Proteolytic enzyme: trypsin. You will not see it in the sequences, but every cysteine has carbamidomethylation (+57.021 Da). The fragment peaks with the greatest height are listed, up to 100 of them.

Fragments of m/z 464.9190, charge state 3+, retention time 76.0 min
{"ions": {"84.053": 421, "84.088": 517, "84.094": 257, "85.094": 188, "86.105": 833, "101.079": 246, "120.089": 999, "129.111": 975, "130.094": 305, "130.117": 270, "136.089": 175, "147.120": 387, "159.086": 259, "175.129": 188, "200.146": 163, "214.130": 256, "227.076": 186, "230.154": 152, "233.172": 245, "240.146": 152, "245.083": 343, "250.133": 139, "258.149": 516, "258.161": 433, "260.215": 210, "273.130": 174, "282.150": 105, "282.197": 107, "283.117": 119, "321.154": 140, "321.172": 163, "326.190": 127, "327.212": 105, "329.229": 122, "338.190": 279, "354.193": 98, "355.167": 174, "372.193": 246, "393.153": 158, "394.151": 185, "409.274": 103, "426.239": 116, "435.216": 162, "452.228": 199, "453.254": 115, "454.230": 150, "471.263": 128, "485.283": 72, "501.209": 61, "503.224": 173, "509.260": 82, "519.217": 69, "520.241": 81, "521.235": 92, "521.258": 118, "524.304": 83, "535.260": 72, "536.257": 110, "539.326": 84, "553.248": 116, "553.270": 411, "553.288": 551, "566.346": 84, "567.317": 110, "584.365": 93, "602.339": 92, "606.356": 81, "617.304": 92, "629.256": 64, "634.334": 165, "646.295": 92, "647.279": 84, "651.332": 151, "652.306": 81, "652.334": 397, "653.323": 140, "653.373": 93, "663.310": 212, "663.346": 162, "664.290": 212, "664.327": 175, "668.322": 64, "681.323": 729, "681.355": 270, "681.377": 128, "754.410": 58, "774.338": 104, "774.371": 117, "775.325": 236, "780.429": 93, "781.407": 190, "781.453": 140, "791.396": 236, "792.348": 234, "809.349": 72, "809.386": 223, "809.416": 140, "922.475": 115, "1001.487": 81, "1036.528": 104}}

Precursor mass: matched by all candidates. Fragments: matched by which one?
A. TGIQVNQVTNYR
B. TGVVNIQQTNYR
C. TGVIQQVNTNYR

B
Ion matches (b and y): 3 for A, 8 for B and 3 for C.

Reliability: 99%
Annotated peaks:
a(3): 230.15
b(3): 258.15
y(2)-NH3: 321.15
y(3): 452.23
b(5)-H2O: 453.25
b(5)-NH3: 454.23
b(5): 471.26
y(4)-H2O: 535.26
y(4)-NH3: 536.26
y(4): 553.27
b(6)-NH3: 567.32
y(5)-H2O: 663.31
y(5): 681.32
y(6)-NH3: 792.35
y(6): 809.39
y(7): 922.48
y(8): 1036.53